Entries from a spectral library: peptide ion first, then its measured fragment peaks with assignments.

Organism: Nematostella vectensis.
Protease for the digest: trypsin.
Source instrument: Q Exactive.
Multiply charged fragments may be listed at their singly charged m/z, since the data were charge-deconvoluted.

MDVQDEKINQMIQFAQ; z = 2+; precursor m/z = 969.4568
{136.076, 47%}
{147.076, 97%} [y1]
{185.165, 22%}
{201.123, 18%}
{218.113, 54%} [y2]
{228.134, 24%}
{232.075, 23%}
{242.150, 23%}
{247.075, 33%} [b2]
{260.106, 18%}
{276.135, 29%}
{343.162, 39%} [internal DVQ]
{345.159, 42%}
{346.140, 18%} [b3]
{347.173, 27%} [y3-H2O]
{365.182, 31%} [y3]
{373.191, 35%} [internal QMI]
{444.226, 33%}
{463.255, 54%}
{474.200, 28%} [b4]
{475.233, 22%} [y4-H2O]
{493.241, 22%} [y4]
{668.376, 19%}
{718.262, 17%} [b6]
{934.478, 17%}
{959.454, 24%} [b8]
{980.456, 17%}
{986.486, 17%}
{997.550, 29%}
{1048.528, 27%}
{1105.564, 24%}
{1185.606, 17%}
{1201.549, 68%} [b10]
{1207.604, 31%}
{1332.597, 50%} [b11]
{1370.748, 22%}
{1445.671, 32%} [b12]
{1919.905, 38%}
{1935.964, 100%}
{2614.357, 44%}
Estimated confidence: almost certain